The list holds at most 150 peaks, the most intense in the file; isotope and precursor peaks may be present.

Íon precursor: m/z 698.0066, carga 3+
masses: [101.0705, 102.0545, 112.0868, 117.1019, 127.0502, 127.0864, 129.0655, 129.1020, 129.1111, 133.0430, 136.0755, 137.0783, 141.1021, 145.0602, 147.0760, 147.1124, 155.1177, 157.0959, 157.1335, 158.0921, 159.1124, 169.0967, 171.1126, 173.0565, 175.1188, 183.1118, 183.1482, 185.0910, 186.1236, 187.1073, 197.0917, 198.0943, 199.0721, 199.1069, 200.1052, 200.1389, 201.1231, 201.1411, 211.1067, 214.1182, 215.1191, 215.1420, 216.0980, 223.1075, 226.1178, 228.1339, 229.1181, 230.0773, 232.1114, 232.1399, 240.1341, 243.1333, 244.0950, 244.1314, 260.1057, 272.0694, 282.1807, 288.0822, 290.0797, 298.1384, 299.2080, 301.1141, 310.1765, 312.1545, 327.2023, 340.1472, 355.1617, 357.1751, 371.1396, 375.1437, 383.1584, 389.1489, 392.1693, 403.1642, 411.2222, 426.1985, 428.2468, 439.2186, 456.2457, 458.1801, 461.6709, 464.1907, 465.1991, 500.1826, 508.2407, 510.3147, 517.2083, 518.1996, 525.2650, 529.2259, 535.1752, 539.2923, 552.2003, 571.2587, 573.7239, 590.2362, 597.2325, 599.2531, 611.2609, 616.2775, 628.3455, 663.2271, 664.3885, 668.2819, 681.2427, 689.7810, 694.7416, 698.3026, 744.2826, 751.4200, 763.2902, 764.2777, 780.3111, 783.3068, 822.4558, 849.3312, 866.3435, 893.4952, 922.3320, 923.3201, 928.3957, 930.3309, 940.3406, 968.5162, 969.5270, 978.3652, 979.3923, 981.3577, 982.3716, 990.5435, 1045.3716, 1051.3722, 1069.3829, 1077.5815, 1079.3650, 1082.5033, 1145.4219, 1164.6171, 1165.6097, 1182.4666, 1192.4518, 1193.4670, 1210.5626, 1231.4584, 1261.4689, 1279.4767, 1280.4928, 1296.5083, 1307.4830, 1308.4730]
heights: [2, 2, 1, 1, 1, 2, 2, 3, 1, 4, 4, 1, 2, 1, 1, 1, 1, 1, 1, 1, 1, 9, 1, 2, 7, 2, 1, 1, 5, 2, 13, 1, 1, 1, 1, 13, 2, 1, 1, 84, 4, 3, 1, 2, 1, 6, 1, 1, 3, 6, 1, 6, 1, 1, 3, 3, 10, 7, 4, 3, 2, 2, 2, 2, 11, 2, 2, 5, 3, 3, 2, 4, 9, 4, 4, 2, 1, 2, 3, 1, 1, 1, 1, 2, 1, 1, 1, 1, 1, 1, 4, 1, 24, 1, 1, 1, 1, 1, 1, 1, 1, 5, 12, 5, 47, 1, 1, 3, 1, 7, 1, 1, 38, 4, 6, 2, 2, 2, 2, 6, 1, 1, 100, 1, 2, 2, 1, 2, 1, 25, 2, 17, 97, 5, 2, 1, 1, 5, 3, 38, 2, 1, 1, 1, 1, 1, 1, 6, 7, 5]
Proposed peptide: GDDLGAQDGVSSPAASPGHVVR, 0.90
Molecular formula: C86H138N28O33
Calculated mass: 2090.9981 Da
Mass error: -0.1 ppm
Intensity explained: 11%
Bonds covered: 12 of 21
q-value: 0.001
Observed mass: 2090.998 Da
Residues whose order the peaks leave open: G1-D2, L4-A6, Q7-V10, P17-G18, H19-V21
Labelled peaks:
immonium Q	101.0705
immonium R-NH3	112.0868
a2+	145.0602
y1-NH3+	158.0921
b2+	173.0565
y1+	175.1188
b3+	288.0822
b4-H2O+	383.1584
y4+	510.3147
b6+	529.2259
y11++	539.2923
y6+	664.3885
y7+	751.4200
y8+	822.4558
y9+	893.4952
b10+	928.3957
y10+	990.5435
y11+	1077.5815
y12+	1164.6171

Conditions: The digesting enzyme was trypsin. The instrument was Orbitrap Fusion Lumos.